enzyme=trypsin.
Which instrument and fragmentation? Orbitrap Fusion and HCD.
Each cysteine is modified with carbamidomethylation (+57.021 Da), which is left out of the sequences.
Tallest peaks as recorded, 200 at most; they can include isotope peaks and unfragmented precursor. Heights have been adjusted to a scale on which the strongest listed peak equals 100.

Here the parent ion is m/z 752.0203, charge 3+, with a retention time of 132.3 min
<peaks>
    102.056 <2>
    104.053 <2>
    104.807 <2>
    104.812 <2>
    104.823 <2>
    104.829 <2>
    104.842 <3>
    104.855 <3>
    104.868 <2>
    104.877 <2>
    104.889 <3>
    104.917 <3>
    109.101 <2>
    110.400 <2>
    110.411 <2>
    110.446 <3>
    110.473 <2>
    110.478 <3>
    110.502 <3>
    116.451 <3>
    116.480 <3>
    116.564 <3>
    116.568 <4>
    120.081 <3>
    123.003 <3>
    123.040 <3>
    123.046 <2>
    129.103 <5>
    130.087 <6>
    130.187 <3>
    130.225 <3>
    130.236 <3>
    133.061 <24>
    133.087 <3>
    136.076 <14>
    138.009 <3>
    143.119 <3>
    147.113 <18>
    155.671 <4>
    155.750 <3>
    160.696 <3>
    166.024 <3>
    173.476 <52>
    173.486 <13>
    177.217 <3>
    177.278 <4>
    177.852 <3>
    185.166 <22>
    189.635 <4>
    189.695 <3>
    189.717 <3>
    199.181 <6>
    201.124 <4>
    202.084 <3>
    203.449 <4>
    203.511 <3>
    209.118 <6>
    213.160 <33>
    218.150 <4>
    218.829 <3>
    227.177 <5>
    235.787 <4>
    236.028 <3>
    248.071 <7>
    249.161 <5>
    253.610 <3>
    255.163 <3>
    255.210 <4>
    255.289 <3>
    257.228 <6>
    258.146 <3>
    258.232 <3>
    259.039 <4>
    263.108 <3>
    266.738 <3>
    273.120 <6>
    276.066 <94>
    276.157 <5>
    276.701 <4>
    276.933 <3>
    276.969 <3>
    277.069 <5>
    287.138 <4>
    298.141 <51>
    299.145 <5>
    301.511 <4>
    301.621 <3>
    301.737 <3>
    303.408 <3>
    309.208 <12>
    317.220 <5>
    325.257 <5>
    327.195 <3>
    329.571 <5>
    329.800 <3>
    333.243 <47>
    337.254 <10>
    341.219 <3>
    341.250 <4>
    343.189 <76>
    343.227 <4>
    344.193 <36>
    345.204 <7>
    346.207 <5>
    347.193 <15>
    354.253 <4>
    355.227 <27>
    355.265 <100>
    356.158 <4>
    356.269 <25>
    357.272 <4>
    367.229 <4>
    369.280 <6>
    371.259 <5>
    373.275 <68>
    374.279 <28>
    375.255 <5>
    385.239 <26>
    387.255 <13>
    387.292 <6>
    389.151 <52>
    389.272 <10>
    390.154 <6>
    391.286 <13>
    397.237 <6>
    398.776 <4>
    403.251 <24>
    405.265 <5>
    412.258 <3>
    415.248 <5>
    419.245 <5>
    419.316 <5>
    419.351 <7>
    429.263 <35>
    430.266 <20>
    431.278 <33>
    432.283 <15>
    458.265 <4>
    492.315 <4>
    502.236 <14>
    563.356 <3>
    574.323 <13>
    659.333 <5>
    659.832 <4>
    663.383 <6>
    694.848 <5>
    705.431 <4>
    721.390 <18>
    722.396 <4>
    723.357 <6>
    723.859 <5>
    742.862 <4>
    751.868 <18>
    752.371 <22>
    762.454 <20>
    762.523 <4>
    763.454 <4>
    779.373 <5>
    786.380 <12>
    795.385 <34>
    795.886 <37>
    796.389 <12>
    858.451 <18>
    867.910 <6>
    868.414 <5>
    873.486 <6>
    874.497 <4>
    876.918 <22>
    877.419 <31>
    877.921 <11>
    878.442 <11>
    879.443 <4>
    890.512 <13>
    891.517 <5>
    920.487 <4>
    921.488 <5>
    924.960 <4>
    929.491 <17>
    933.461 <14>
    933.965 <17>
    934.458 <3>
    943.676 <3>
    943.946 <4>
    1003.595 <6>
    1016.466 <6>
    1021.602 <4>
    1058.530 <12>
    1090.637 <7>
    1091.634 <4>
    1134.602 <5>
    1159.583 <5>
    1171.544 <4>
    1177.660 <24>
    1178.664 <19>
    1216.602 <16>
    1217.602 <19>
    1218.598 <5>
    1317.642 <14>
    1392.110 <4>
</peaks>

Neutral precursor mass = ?
The expression (m/z − 1.00728) × 3 evaluates to 2253.039 Da.

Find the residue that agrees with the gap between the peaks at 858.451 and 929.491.
The peaks are 71.040 apart, matching alanine (A) with residue mass 71.037.

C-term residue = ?
Residue: lysine (K).

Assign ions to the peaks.
102.056: imm. E; 120.081: imm. F; 129.103: y1-H2O; 130.087: y1-NH3; 136.076: imm. Y; 147.113: y1; 202.084: int SGG; 248.071: a2; 258.146: y2-H2O; 273.120: int SGGA; 276.066: b2; 276.157: y2; 287.138: int GGAT; 347.193: y3; 389.151: b3; 390.154: b3 iso1; 502.236: b4; 574.323: y6; 659.333: y13²⁺; 659.832: y13²⁺ iso1; 694.848: y14²⁺; 721.390: y7; 722.396: y7 iso1; 723.357: y15²⁺; 723.859: y15²⁺ iso1; 742.862: y16-H2O²⁺; 786.380: y17-H2O²⁺; 795.385: y17²⁺; 795.886: y17²⁺ iso1; 796.389: y17²⁺ iso2; 858.451: y8; 867.910: y18-H2O²⁺; 868.414: y18-H2O²⁺ iso1; 876.918: y18²⁺; 877.419: y18²⁺ iso1; 877.921: y18²⁺ iso2; 929.491: y9; 933.461: y19²⁺; 933.965: y19²⁺ iso1; 934.458: y19²⁺ iso2; 1058.530: y10; 1159.583: y11; 1216.602: y12; 1217.602: y12 iso1; 1218.598: y12 iso2; 1317.642: y13

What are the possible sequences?
DCILYSGGATGTEAHFGGIAEK (confident, 99%)

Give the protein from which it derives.
Uncharacterized protein (DVU_2427, Q729C4), residues 35 to 56.

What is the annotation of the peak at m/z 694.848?
m/z 694.848 is assigned as y14²⁺, that is, the last 14 residues (ATGTEAHFGGIAEK), charge 2+.